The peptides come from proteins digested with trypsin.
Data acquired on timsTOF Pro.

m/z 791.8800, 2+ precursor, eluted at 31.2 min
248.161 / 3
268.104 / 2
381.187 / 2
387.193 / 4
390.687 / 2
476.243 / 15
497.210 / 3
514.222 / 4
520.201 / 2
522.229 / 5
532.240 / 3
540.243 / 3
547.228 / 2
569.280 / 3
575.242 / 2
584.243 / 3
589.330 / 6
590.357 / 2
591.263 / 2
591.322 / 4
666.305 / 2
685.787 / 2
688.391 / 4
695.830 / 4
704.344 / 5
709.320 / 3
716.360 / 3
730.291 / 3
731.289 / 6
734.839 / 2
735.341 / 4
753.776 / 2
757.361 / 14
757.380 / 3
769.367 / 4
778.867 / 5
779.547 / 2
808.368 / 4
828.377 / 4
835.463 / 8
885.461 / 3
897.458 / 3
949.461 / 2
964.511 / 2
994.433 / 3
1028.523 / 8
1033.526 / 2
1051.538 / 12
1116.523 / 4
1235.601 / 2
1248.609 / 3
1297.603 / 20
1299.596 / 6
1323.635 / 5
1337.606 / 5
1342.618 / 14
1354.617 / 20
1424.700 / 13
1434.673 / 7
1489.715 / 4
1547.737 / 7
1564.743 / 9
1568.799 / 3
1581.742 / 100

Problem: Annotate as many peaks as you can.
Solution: {"248.16": "y2", "476.24": "y4", "589.33": "y5", "688.39": "y6", "835.46": "y7", "964.51": "y8", "1051.54": "y9", "1323.64": "y12", "1424.70": "y13", "532.24": "b6", "994.43": "b10", "1033.53": "y9-H2O", "1248.61": "y11-H2O", "704.34": "y13-NH3++", "514.22": "b6-H2O", "730.29": "b8-H2O", "731.29": "b8-NH3"}

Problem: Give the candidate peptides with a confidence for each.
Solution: GTTGSQSEFVINNTK (0.90)

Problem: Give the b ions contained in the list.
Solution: b6 and b10.

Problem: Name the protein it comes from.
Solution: Filamin B (flnbl, A0A8D0APV4, Sander lucioperca), residues 2414 to 2428.